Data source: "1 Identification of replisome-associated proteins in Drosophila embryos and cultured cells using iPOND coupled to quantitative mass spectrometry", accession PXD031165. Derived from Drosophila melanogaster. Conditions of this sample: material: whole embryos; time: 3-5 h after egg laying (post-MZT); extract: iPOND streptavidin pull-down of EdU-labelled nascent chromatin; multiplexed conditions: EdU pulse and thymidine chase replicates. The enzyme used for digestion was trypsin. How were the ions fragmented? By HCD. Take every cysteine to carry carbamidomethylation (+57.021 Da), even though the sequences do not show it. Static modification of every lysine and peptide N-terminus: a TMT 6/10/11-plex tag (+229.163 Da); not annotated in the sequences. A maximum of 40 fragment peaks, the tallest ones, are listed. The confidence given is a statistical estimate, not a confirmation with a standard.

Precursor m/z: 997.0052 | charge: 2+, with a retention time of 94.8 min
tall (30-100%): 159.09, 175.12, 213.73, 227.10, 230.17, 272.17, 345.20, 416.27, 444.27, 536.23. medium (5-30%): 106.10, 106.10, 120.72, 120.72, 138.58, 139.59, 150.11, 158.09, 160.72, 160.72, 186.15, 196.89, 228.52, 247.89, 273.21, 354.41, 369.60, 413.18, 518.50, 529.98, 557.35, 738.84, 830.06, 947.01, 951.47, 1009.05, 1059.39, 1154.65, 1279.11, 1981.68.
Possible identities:
#1 DVLLPEWIFDSCNR: 90%
Formula: C87[13C]4H138N21[15N]O26S; Calculated monoisotopic mass: 1991.9978 Da; Bonds covered: 5 of 13; Measured neutral mass: 1991.996 Da; Residues the ladder does not order: L4-D10, S11-N13
Interpreted peaks:
158.09: y1-17
159.09: immonium W
175.12: y1
230.17: tag ion
345.20: b1
413.18: internal PEW
416.27: a2
444.27: b2
536.23: y4
557.35: b3